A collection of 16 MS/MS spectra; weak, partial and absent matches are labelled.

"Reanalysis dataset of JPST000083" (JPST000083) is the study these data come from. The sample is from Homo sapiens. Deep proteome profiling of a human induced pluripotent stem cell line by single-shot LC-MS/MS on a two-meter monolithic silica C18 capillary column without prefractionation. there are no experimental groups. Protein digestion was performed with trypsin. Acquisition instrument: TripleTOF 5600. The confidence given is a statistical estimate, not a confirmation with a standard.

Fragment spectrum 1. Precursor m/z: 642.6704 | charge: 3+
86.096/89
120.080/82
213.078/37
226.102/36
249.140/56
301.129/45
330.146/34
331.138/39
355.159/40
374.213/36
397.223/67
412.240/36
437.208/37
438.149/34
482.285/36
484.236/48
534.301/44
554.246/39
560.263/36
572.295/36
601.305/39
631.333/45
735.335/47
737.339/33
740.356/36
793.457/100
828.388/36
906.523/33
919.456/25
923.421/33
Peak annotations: 86.096 imm L/I, 120.080 imm F, 374.213 b3, 397.223 y7++, 793.457 y7, 906.523 y8
Shortlist:
1. IYPFWTPDIPLSSYVK (prob. 0.60)

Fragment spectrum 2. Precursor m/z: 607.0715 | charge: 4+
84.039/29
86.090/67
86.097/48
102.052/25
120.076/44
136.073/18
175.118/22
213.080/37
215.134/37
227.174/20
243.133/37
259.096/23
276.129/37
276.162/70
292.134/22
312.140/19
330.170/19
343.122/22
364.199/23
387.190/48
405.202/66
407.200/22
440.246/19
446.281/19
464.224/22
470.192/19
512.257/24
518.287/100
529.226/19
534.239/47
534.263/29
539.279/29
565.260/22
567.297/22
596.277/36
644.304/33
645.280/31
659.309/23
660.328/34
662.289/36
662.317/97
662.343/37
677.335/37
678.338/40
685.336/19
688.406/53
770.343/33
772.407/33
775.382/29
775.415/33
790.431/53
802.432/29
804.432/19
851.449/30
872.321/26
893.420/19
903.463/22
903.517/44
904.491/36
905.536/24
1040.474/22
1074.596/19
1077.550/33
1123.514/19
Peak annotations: 86.097 imm L/I, 276.162 y2, 330.170 b7-H2O++, 387.190 y3-H2O, 405.202 y3, 518.287 y4, 660.328 b7-NH3, 677.335 b7, 688.406 y6, 772.407 b8-H2O, 790.431 b8, 802.432 y7, 903.463 y8, 903.517 b9
Shortlist:
1. GPHLANSILFQSSGLTNGIIEEK (prob. 0.90)
Bonds covered: 9 of 22

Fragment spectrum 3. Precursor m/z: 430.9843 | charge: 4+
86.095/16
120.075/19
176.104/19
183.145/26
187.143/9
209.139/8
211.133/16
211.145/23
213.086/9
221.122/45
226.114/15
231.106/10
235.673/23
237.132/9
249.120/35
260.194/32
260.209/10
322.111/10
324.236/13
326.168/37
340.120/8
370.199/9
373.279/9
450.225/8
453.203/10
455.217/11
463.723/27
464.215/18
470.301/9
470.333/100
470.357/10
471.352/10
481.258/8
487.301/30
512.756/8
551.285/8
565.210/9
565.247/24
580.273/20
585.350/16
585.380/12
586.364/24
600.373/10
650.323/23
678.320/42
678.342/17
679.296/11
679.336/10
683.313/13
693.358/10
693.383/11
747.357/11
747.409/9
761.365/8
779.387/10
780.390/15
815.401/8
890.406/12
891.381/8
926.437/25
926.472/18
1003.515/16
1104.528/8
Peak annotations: 86.095 imm L/I, 187.143 y3++, 235.673 y4++, 249.120 b2, 260.194 y2, 326.168 PID internal, 373.279 y3, 455.217 b8-NH3++, 463.723 b8++, 470.333 y4, 585.350 y5, 683.313 b6-H2O, 779.387 b14-NH3++, 926.437 b8
Shortlist:
1. FTISDHPQPIDPLLK (prob. 0.90)
Bonds covered: 6 of 14

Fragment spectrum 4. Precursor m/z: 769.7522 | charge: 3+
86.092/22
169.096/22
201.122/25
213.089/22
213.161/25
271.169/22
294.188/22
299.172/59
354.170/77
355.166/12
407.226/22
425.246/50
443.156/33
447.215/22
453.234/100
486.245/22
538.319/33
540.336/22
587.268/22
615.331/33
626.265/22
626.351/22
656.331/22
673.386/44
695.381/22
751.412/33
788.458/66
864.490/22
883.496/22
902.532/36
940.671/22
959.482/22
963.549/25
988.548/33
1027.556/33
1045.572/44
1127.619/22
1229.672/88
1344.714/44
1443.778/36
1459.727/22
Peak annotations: 213.089 DP internal, 213.161 VI internal, 299.172 INA internal, 354.170 b3, 453.234 b4, 615.331 y12++, 673.386 y6, 751.412 b7, 864.490 b8, 883.496 y8-H2O, 963.549 b9, 988.548 y9, 1027.556 y10-H2O, 1045.572 y10, 1229.672 y12, 1443.778 y14
Shortlist:
1. (pyro)-QLEVINAIVDPSGSLDLLTGNR (prob. 0.90)
Bonds covered: 9 of 21

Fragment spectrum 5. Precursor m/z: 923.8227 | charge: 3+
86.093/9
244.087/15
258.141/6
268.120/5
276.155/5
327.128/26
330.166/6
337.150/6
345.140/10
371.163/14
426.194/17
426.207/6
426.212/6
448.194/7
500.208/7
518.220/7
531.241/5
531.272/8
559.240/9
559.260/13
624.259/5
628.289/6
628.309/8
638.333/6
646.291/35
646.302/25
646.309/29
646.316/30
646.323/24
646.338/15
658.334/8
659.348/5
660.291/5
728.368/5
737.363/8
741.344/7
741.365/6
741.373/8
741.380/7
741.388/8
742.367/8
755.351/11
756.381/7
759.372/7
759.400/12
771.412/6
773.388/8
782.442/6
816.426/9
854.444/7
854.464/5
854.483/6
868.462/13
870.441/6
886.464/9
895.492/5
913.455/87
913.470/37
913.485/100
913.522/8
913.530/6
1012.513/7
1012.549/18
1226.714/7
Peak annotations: 258.141 y2-H2O, 276.155 y2, 327.128 b3-H2O, 330.166 ETV internal, 345.140 b3, 426.194 b4-H2O, 531.241 b5, 559.260 PSTC(cam)I internal, 628.289 y6-H2O, 646.302 y6, 660.291 b6, 741.380 y7-H2O, 742.367 y7-NH3, 755.351 b7-H2O, 759.400 y7, 816.426 y8, 868.462 b8-H2O, 886.464 b8, 913.455 y9, 1012.549 y10
Shortlist:
1. NETVSEILPSTC(cam)IVTLVPGIPTGDEK (prob. 0.90)
Bonds covered: 10 of 25

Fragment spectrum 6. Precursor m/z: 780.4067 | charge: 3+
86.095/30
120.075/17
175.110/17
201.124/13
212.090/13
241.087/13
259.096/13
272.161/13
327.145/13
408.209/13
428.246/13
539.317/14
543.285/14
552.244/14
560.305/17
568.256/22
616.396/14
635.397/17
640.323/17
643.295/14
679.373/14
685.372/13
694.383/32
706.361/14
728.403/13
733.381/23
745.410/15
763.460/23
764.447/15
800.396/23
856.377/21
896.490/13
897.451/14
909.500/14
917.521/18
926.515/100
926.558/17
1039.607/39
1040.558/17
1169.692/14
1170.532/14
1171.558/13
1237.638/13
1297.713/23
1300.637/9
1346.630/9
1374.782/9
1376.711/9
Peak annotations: 86.095 imm L/I, 635.397 y5, 763.460 y6, 800.396 b9, 909.500 y7-NH3, 926.515 y7, 1039.607 y8, 1171.558 b12, 1297.713 y10
Shortlist:
1. LGDAETAAAIEEEIYQSLFLR (prob. 0.90)
Bonds covered: 7 of 20

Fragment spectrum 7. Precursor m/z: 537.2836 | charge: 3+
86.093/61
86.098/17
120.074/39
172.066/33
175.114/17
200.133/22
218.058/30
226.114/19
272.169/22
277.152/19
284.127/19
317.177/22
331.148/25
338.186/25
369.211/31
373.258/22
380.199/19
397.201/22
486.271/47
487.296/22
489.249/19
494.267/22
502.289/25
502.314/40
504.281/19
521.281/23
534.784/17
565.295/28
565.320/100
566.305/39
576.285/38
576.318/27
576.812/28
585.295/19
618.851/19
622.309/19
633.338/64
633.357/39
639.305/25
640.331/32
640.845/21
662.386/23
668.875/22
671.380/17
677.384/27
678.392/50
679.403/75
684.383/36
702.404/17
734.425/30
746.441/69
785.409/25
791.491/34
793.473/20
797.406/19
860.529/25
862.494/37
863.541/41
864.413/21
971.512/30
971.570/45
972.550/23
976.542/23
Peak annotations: 86.098 imm L/I, 317.177 y5++, 373.258 y3, 486.271 y8++, 502.289 y4, 633.338 y5, 639.305 b7, 684.383 y12++, 864.413 b9
Shortlist:
1. GNAPEGLPQLMEVVR (prob. 0.90)
Bonds covered: 6 of 14

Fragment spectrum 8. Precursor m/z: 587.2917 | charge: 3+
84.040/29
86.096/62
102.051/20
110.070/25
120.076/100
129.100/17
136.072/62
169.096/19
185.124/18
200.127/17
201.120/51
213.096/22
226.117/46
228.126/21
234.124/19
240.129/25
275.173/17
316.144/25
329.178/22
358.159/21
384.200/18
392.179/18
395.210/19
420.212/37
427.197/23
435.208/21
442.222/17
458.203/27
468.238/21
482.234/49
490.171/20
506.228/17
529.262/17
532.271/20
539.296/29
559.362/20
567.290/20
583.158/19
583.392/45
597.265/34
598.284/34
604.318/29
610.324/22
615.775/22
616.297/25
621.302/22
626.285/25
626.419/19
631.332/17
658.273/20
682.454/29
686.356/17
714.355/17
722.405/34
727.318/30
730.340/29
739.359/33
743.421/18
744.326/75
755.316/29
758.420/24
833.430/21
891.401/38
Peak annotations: 86.096 imm L/I, 482.234 y4, 529.262 b5, 597.265 y5, 616.297 y10++, 727.318 y6-NH3, 739.359 b7-NH3, 744.326 y6, 891.401 y7
Shortlist:
1. ALSEQINIFFDYSGR (prob. 0.90)
Bonds covered: 5 of 14

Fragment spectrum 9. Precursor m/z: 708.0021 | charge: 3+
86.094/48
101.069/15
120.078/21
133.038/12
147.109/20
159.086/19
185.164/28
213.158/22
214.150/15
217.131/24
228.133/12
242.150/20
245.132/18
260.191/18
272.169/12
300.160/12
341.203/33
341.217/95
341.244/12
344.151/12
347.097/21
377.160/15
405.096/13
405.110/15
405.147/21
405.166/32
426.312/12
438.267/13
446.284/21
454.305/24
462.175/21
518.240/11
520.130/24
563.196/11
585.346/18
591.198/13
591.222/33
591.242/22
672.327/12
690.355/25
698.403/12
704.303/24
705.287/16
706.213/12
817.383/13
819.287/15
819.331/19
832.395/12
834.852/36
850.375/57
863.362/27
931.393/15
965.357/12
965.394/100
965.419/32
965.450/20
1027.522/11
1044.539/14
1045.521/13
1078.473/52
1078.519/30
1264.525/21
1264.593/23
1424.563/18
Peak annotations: 86.094 imm L/I, 120.078 imm F, 185.164 a2, 213.158 b2, 341.217 b3, 438.267 VQIP internal, 446.284 y3, 454.305 b4, 518.240 IPFC(cam) internal, 520.130 DC(cam)ED internal, 591.222 PFC(cam)GE internal, 672.327 y5-H2O, 690.355 y5, 704.303 PFC(cam)GEI internal, 834.852 y13++, 850.375 y6, 965.394 y7, 1044.539 b9, 1078.473 y8, 1424.563 y11
Shortlist:
1. IVQIPFC(cam)GEIDC(cam)EDWIK (prob. 0.99)
Bonds covered: 9 of 16

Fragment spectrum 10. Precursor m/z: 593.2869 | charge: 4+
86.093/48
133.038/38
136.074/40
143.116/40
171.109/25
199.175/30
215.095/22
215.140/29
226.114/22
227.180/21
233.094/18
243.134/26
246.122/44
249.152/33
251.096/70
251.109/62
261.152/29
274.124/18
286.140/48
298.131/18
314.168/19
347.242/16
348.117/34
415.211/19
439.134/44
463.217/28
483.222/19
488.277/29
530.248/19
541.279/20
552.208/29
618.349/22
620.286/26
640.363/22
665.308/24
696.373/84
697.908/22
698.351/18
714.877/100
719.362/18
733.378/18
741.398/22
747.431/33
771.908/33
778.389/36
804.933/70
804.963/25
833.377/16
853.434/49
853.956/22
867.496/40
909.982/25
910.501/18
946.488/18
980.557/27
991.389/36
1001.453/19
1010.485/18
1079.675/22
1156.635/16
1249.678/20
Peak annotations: 136.074 imm Y, 251.109 a2, 439.134 b3, 552.208 b4, 665.308 b5, 696.373 y6, 714.877 y12++, 771.908 y13++, 853.434 y14++, 909.982 y15++
Shortlist:
1. DYC(cam)ILYNPQWAHLPHDLSK (prob. 0.90)
Bonds covered: 6 of 18

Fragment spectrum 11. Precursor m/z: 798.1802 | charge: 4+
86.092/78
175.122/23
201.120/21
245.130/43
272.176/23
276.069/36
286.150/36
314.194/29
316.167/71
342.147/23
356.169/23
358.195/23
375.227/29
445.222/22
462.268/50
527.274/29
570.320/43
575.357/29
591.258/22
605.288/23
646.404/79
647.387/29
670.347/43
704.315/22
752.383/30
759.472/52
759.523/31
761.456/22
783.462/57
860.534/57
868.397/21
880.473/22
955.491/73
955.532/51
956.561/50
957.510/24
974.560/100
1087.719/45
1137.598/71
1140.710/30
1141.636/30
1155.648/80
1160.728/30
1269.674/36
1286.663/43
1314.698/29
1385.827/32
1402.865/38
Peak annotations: 175.122 y1, 286.150 b5++, 316.167 PFA internal, 462.268 y4, 575.357 y5, 646.404 y6, 670.347 b6, 759.472 y7, 860.534 y8, 955.491 b9, 956.561 y9-H2O, 974.560 y9, 1137.598 b11-H2O, 1141.636 y11-NH3, 1286.663 b12
Shortlist:
1. KGQEQVLGDLSMILC(cam)DPFAINTLALSTVR (prob. 0.90)
Bonds covered: 11 of 28

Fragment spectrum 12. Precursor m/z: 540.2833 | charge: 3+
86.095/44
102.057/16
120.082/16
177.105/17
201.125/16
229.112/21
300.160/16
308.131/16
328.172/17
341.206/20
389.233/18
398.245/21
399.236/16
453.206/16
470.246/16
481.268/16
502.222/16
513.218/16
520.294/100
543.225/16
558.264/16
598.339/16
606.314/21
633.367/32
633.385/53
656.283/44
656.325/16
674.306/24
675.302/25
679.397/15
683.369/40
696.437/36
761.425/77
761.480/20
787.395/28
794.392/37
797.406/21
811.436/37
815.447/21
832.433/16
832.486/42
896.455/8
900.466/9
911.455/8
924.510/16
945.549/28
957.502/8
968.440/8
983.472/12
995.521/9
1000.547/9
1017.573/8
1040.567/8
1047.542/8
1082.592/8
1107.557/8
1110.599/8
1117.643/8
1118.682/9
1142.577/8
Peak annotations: 86.095 imm L/I, 502.222 b5, 520.294 y4, 633.367 y5, 656.283 b7-H2O, 674.306 b7, 761.425 y6, 787.395 b8, 815.447 y7-NH3, 832.486 y7, 945.549 y8, 1117.643 y10
Shortlist:
1. ASDDLTALAQIMTIR (prob. 0.90)
Bonds covered: 6 of 14

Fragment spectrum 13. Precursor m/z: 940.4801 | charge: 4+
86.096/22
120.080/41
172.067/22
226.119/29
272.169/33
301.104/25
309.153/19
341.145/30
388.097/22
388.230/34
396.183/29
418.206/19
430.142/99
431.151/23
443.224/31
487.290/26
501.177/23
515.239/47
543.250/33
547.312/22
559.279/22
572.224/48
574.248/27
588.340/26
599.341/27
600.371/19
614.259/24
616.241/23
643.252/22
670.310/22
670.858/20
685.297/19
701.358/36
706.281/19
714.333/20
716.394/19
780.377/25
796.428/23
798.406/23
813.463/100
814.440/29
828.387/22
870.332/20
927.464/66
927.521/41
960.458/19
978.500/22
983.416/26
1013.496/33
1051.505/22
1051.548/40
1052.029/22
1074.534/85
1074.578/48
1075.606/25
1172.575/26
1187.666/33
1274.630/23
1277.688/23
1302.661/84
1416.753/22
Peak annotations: 86.096 imm L/I, 120.080 imm F, 341.145 PQD internal, 388.230 y4, 396.183 PPSN internal, 487.290 y5, 543.250 PPSNF internal, 559.279 PSNFL internal, 588.340 y6, 701.358 b19+++, 716.394 y7, 780.377 b14++, 796.428 y8-NH3, 813.463 y8, 1051.505 b19++, 1052.029 y19++, 1074.578 y10, 1172.575 b21++, 1187.666 y11, 1302.661 y12
Shortlist:
1. RLNSKPQDLTDAYGPPSNFLEIDIFNPQTVGVGR (prob. 0.90)
Bonds covered: 12 of 33

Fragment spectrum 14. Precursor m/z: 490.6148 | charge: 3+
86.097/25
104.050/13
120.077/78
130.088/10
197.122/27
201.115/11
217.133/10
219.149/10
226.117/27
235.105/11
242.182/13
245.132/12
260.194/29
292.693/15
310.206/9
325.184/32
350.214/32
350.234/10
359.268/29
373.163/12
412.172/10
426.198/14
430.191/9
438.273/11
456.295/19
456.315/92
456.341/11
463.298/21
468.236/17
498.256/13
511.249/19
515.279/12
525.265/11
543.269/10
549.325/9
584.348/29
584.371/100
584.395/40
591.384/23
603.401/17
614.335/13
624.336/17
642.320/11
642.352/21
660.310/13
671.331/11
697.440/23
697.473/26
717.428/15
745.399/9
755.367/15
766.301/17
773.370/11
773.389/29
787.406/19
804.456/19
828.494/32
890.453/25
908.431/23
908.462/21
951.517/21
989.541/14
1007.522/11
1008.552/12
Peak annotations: 86.097 imm L/I, 104.050 imm M, 130.088 y1-NH3, 260.194 y2, 292.693 y5++, 359.268 y3, 438.273 LPQV internal, 525.265 b6-H2O, 543.269 b6, 584.371 y5, 624.336 b7-H2O, 642.352 b7, 697.473 y6, 755.367 b8-H2O, 773.389 b8, 828.494 y7
Shortlist:
1. LSDGIGVMLPQVLK (prob. 0.90)
Bonds covered: 6 of 13

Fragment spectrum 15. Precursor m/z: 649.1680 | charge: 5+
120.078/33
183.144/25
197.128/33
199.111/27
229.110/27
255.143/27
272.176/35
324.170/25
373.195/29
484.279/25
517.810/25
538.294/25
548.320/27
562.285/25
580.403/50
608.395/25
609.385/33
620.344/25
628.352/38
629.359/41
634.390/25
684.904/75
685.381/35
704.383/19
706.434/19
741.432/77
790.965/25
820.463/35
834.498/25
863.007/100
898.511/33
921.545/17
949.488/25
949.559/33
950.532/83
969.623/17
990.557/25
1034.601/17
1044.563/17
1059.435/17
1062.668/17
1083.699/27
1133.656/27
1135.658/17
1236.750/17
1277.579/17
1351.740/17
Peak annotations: 255.143 y2-NH3, 272.176 y2, 548.320 y9++, 580.403 a5, 608.395 b5, 628.352 y10++, 741.432 y12++, 790.965 y13++, 834.498 b7, 863.007 y15++, 898.511 y16++, 990.557 y18++, 1133.656 b10, 1351.740 y11-NH3
Shortlist:
1. LQRPLPEDLAEALASGVILC(cam)QLANQLRPR (prob. 0.90)
Bonds covered: 11 of 28

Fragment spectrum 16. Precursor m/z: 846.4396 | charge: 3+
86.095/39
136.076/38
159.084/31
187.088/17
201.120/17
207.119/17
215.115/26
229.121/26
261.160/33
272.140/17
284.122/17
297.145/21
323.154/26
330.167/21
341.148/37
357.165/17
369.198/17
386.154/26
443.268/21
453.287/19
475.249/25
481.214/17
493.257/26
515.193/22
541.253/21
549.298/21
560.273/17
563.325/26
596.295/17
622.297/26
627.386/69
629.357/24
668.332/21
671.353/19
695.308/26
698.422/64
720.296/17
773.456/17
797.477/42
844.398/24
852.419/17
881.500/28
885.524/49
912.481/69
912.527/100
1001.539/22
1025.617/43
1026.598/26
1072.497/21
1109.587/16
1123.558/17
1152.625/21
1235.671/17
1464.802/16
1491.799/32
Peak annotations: 86.095 imm L/I, 136.076 imm Y, 261.160 b2, 341.148 PDQ internal, 627.386 y5, 668.332 PDQVID internal, 698.422 y6, 797.477 y7, 912.527 y8, 1025.617 y9, 1464.802 y13
Shortlist:
1. LFSFLYQSSPDQVIDVAPELLR (prob. 0.90)
Bonds covered: 7 of 21